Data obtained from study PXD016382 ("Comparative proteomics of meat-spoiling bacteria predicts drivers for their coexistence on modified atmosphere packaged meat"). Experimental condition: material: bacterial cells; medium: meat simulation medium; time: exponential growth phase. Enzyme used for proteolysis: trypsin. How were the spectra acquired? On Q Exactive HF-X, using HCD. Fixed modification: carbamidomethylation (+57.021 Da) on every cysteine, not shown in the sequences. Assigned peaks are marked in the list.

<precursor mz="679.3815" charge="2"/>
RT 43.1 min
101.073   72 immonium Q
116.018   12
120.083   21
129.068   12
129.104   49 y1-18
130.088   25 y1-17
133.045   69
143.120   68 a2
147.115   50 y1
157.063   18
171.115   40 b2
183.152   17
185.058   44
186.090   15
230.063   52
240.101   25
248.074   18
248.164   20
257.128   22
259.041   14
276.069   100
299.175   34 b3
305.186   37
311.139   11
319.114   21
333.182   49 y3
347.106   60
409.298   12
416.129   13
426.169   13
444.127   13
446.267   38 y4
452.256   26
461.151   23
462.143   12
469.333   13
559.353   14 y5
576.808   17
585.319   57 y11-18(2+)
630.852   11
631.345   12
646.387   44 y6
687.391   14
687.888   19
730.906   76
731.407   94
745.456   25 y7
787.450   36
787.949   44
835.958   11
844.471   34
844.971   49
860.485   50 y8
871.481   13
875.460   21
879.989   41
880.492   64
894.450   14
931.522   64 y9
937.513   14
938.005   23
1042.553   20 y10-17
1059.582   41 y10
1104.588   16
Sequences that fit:
  GLQQADVSIIGEK 99%
Formula: C58H100N16O21; Monoisotopic mass: 1356.7249 Da; Precursor mass error: +17.3 ppm; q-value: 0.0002; Protein: Shikimate dehydrogenase (NADP(+)) (aroE, A0A7Z8G3W0); Residues: 116-128; Neutral mass: 1356.748 Da
Apparently also in the isolation window: CDANISLRPIGQEQFGTK, charge 3, m/z 678.68; its peaks: y2 248.164, b2 276.069, y3 305.186, b3 347.106, y4 452.256, b4 461.151, y8 894.450, y10 1104.588